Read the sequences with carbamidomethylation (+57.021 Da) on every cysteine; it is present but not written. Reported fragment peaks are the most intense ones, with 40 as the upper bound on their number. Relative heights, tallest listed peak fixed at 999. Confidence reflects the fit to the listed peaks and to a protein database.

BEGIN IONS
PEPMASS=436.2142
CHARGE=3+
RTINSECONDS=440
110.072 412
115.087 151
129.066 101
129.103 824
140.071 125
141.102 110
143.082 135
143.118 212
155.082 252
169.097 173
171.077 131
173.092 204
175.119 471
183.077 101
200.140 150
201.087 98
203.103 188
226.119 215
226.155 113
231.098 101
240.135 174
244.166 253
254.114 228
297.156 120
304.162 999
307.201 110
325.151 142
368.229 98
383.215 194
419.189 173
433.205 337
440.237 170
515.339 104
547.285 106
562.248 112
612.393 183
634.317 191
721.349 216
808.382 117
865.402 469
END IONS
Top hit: EAAAVGSSSKDER [99%]
Modifications: none | Calculated mass: 1305.6161 Da | Precursor mass error: +3.6 ppm | Explained intensity: 47% | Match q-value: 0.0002 | Protein's organism: Mus musculus | Order not shown by the fragments: E1-A2, A3-V5
Matched peaks:
175.119 y1 +R
304.162 y2 +E
419.189 y3 +D
547.285 y4 +K
634.317 y5 +S
721.349 y6 +S
808.382 y7 +S
865.402 y8 +G
433.205 y8^2
201.087 b2 +EA
183.077 b2-18
254.114 b3-18
325.151 b4-18
173.092 a2
115.087 internal AA-28
143.082 internal AA

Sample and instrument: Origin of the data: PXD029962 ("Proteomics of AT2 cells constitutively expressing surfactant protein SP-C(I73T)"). The origin of the sample is Mus musculus. Proteomic comparison of isolated lung alveolar type 2 cells from postnatal day 21 mice. Mice carry the surfactant protein C I73T knock-in mutation, with or without AT2-specific Emc3 deletion, and are compared with controls. The aim is to see how Emc3 loss changes the proteome altered by the mutation. Sample details: strain: C57BL/6J; material: isolated lung alveolar type 2 cells; genotype: Sftpc I73T knock-in (I73T/CreERT). The digest was prepared with trypsin. Measured on Q Exactive HF (HCD).